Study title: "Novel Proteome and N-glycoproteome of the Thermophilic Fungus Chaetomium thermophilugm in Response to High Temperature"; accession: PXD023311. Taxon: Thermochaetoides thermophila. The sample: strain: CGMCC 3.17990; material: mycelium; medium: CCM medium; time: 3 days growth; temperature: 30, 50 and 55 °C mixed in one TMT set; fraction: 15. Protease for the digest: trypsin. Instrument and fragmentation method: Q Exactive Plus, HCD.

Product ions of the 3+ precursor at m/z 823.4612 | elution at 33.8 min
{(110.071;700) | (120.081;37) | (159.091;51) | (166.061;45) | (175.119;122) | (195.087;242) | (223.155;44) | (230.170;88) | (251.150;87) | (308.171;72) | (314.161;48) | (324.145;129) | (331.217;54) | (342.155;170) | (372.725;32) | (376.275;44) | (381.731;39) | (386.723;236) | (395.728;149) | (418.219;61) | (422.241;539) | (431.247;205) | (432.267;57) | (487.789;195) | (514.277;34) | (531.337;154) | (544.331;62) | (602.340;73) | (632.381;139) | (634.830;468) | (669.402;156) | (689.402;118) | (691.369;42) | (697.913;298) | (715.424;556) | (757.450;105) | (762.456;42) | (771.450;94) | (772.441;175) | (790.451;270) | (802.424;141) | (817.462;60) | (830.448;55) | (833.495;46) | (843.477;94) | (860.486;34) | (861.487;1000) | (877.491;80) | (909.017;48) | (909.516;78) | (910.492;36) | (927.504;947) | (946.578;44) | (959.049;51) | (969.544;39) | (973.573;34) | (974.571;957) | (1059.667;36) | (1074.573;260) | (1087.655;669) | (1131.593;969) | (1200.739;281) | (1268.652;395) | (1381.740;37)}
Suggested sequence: [TMT6plex]-TTVTGTALLIHGFPDLALGWR - 90%
Mods: a TMT 6/10/11-plex tag on the N-terminus
Molecular formula: C112[13C]4H183N28[15N]O30
Calculated mass: 2467.3790 Da
Mass error: -7.0 ppm
Bond coverage: 19 of 20
Protein: AB hydrolase-1 domain-containing protein (CTHT_0024670, G0S5L4)
Location: 105-125
Species: Chaetomium thermophilum
Precursor neutral mass: 2467.362 Da
Residues the ladder does not order: G19-W20
Annotation:
- b7, 861.487
- y10, 1131.593
- b8, 974.571
- y8, 927.504
- imm. H, 110.071
- b9, 1087.655
- y6, 715.424
- y11++, 634.830
- y11, 1268.652
- b12++, 697.913
- b10, 1200.739
- b6, 790.451
- y9, 1074.573
- int. HG, 195.087
- b6-H2O, 772.441
- int. HGF, 342.155
- b11++, 669.402
- b3, 531.337
- b4, 632.381
- y1, 175.119
- b5, 689.402
- b13++, 771.450
- b7-H2O, 843.477
- intact tag, 230.170
- int. IH, 251.150
- b15++, 877.491
- y5, 602.340
- int. IHG, 308.171
- y3, 418.219
- p-H2O+++, 817.462
- b2, 432.267
- y7, 830.448
- b1, 331.217
- imm. W, 159.091
- a7, 833.495
- a8, 946.578
- int. IH-CO, 223.155
- y12++, 691.369
- a6, 762.456
- b17++, 969.544
- imm. F, 120.081
- y12, 1381.740
- a9, 1059.667
- y4-NH3, 514.277